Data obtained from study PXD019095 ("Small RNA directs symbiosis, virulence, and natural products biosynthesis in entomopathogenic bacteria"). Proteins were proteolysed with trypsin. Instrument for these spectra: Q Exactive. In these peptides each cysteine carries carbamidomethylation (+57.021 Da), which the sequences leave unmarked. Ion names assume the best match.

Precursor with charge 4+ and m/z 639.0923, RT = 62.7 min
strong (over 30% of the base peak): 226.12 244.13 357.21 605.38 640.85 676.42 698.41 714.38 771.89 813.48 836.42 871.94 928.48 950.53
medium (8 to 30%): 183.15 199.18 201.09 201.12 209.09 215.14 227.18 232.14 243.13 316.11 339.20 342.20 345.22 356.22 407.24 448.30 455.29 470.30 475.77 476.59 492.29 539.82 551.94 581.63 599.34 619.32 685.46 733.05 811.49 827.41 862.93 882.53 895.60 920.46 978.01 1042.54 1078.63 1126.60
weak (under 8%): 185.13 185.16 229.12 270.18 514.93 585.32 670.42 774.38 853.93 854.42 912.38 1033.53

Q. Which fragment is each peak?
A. {"y(2)": 232.14, "y(3)": 345.22, "y(4)": 492.29, "y(5)": 605.38, "y(6)": 676.42, "y(7)": 813.48, "y(7)^2+": 407.24, "y(8)": 950.53, "y(8)^2+": 475.77, "y(9)": 1078.63, "y(9)^2+": 539.82, "y(11)^2+": 640.85, "y(12)^2+": 714.38, "y(12)^3+": 476.59, "y(13)^2+": 771.89, "y(13)^3+": 514.93, "y(14)^2+": 836.42, "y(15)^2+": 871.94, "y(15)^3+": 581.63, "y(16)^2+": 928.48, "y(16)^3+": 619.32, "y(17)^2+": 978.01, "y(18)^2+": 1042.54, "y(19)^3+": 733.05, "b(2)": 244.13, "b(3)": 357.21, "b(4)": 470.30, "b(5)": 599.34, "b(6)": 698.41, "b(7)": 811.49, "b(8)": 882.53, "b(10)": 1126.60, "y(14)-H2O^2+": 827.41, "y(15)-H2O^2+": 862.93, "y(18)-H2O^2+": 1033.53, "b(2)-H2O": 226.12, "b(3)-H2O": 339.20, "a(6)": 670.42, "int LA": 185.13, "int II-CO": 199.18, "int AE": 201.09, "int EV-CO": 201.12, "int IE-CO": 215.14, "int II": 227.18, "int EV": 229.12, "int IE": 243.13, "int AED": 316.11, "int IEV": 342.20, "int IIE": 356.22, "int IIEV": 455.29}

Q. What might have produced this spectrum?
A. DKIIEVLAEDFSDKHHALFLGR
Posterior probability: 99%

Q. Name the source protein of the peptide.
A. Glutamine--fructose-6-phosphate aminotransferase [isomerizing] (glmS, Q7NA97), residues 452 to 473.

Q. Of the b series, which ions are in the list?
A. b2, b3, b4, b5, b6, b7, b8 and b10.

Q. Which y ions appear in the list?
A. y2, y3, y4, y5, y6, y7, y8, y9, y11, y12, y13, y14, y15, y16, y17, y18 and y19.

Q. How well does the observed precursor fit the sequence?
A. m/z (calc) = 639.0920; error = +0.5 ppm.